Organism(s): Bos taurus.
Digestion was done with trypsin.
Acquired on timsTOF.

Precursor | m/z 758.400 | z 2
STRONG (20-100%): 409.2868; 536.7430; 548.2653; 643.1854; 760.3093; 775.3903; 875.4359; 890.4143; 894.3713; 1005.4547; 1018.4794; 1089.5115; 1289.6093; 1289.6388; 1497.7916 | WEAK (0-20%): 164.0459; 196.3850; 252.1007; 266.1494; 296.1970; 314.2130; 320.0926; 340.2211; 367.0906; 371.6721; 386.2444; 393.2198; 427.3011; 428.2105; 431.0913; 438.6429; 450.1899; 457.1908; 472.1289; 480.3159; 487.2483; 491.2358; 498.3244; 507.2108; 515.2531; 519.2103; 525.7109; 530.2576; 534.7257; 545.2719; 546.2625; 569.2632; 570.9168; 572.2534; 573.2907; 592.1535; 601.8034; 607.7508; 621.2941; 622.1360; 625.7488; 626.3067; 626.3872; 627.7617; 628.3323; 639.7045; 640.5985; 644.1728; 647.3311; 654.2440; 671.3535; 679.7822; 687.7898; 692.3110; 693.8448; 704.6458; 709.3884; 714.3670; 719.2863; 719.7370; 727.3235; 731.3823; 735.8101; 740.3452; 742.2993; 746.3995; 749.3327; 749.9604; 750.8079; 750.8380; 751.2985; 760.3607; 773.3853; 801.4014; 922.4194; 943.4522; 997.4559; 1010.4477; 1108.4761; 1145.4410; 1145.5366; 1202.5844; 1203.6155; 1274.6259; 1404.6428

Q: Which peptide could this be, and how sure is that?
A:
1) ILSLAQDQVGGSAEK | 0.99

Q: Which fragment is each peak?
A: 548.27 y6 | 647.33 y7 | 775.39 y8 | 890.41 y9 | 1018.48 y10 | 1089.51 y11 | 545.27 y11^2 | 1202.58 y12 | 601.80 y12^2 | 1289.64 y13 | 314.21 b3 | 498.32 b5 | 626.39 b6 | 530.26 y6-18 | 536.74 y11-17^2 | 296.20 b3-18 | 409.29 b4-18 | 480.32 b5-18 | 428.21 internal LAQD